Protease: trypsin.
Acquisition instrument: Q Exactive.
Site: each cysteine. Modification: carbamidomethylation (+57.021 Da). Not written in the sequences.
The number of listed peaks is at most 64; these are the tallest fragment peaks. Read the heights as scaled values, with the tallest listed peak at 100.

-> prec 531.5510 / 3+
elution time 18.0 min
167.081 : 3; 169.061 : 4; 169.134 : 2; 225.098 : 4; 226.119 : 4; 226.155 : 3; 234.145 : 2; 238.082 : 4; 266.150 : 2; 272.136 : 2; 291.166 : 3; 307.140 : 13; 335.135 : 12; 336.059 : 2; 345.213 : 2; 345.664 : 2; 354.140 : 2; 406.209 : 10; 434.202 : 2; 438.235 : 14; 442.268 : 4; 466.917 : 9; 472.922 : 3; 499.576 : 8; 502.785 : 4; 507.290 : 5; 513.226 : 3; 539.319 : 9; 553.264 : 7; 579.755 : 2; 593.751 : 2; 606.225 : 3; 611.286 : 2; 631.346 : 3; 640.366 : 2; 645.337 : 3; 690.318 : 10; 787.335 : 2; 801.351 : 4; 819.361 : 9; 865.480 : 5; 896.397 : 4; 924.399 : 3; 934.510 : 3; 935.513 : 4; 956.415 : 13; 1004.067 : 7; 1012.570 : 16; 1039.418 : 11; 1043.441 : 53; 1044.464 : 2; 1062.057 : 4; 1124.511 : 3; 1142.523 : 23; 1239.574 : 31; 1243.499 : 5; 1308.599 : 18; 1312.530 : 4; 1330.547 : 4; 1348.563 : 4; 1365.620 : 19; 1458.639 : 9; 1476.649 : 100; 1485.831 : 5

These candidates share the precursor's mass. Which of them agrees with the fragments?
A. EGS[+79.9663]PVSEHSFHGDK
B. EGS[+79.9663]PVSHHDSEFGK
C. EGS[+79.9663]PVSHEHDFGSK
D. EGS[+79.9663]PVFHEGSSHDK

C, peptide EGS[+79.9663]PVSHEHDFGSK.

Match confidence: 0.95
Fragment matches:
  169.061 b2-H2O
  225.098 int. SH
  234.145 y2
  291.166 y3
  336.059 b3-H2O
  345.664 y6++
  354.140 int. SHE
  438.235 y4
  513.226 y9-H2O++
  553.264 y5
  611.286 y11-H2O++
  690.318 y6
  801.351 y7-H2O
  819.361 y7
  956.415 y8
  1124.511 y10-H2O
  1142.523 y10
  1239.574 y11
  1308.599 y12-H3PO4
  1348.563 b13-H3PO4
  1365.620 y13-H3PO4